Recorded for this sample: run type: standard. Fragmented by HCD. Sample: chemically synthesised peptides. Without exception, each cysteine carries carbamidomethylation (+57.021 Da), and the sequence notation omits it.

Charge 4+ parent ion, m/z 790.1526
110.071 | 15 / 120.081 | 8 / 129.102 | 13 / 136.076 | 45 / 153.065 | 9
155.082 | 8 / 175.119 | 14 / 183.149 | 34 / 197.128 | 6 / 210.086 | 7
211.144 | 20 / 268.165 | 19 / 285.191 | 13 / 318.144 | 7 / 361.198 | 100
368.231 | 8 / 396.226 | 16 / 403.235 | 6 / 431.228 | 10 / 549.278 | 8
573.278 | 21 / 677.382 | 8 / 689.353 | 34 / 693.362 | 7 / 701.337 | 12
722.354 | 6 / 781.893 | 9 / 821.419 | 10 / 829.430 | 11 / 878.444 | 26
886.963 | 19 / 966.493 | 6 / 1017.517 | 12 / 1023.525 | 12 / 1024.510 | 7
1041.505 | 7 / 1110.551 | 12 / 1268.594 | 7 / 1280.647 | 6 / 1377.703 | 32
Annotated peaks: 175.119 is y1, 361.198 is y2, 573.278 is y4, 701.337 is y5, 829.430 is y6, 966.493 is y7, 1023.525 is y8, 1110.551 is y9, 1280.647 is y11, 1377.703 is y12, 689.353 is y12^2, 781.893 is y14^2, 886.963 is y16^2, 197.128 is b2, 693.362 is b6, 821.419 is b7, 878.444 is b8, 1041.505 is b9, 1268.594 is b12-18, 155.082 is internal PG, 183.149 is internal PL-28, 211.144 is internal PL, 268.165 is internal PLG, 318.144 is internal PYG, 396.226 is internal PLGQ, 431.228 is internal PYGL, 549.278 is internal PGLSGH, 722.354 is internal PYGLYQ, 110.071 is Imm-H, 136.076 is Imm-Y
Likeliest peptide: VPYGLYQGYGSTVPLGQPGLSGHKQPDWR
Match probability: 99%
Modifications: none | Chemical formula: C145H213N39O41 | Theoretical neutral mass: 3156.5781 Da | Precursor mass error: +1.0 ppm | Share of listed intensity explained: 86% | Measured neutral mass: 3156.581 Da